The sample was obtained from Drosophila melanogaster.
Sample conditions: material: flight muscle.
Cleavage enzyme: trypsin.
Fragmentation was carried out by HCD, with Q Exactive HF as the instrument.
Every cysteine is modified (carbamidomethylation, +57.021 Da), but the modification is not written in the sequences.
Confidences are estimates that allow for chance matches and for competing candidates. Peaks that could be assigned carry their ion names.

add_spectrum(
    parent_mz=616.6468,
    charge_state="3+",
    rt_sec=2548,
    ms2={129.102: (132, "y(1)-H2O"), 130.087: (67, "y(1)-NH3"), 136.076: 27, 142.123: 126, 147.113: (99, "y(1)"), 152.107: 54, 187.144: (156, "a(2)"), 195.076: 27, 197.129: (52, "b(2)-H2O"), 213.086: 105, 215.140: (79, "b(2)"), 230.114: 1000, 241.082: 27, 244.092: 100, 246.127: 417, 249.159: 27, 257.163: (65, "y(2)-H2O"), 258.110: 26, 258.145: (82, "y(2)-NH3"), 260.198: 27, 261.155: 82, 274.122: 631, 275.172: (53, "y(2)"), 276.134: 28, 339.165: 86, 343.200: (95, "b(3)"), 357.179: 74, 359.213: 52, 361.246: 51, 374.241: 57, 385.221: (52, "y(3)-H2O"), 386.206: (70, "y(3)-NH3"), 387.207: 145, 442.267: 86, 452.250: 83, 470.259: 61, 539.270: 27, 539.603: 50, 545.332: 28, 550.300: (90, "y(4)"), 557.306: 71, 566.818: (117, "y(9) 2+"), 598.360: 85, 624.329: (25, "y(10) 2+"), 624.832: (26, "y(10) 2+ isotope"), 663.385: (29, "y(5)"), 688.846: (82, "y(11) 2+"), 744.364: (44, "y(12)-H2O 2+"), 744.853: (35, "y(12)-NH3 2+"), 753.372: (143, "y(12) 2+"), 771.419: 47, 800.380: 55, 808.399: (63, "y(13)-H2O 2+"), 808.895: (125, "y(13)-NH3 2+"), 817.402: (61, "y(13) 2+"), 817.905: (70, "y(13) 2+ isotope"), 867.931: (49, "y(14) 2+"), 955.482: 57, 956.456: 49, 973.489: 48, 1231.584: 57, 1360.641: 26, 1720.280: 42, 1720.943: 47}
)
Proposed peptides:
  LTQEEDARNQLFQQK: 0.99
Formula: C78H126N24O28 | Calculated monoisotopic mass: 1846.9173 Da | Error: +0.7 ppm | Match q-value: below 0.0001 | Observed mass: 1846.919 Da | Order not shown by the fragments: A7-Q10, F12-Q13